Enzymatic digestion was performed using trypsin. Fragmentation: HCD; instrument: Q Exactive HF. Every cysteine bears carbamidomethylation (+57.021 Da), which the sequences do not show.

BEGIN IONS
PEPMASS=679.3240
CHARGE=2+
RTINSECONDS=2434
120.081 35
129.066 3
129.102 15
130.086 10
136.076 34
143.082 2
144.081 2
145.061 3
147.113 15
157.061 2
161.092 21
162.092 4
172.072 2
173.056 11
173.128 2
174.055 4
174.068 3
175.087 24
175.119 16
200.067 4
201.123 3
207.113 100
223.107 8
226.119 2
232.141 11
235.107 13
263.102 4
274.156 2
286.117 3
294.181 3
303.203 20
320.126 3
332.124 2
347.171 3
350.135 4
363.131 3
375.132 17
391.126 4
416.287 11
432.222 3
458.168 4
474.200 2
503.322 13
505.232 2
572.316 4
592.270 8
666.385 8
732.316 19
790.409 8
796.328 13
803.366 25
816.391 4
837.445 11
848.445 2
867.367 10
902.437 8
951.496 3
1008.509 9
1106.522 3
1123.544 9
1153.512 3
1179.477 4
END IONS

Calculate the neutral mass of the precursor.
With 1.00728 as the proton mass, (m/z − 1.00728) × 2 = 1356.633 Da.

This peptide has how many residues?
13 residues.

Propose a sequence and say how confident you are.
#1 SFDGNGNYSIGVK (prob. 99%)

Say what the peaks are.
147.113 = y1+, 303.203 = y3+, 416.287 = y4+, 503.322 = y5+, 666.385 = y6+, 837.445 = y8+, 951.496 = y9+, 1008.509 = y10+, 1123.544 = y11+, 235.107 = b2+, 350.135 = b3+, 129.102 = y1-H2O+, 130.086 = y1-NH3+, 1106.522 = y11-NH3+, 332.124 = b3-H2O+, 207.113 = a2+, 145.061 = internal DG-CO, 172.072 = internal GN, 173.056 = internal DG, 173.128 = internal SI-CO, 201.123 = internal SI, 263.102 = internal FD, 286.117 = internal NGN, 320.126 = internal FDG, 120.081 = immonium F, 136.076 = immonium Y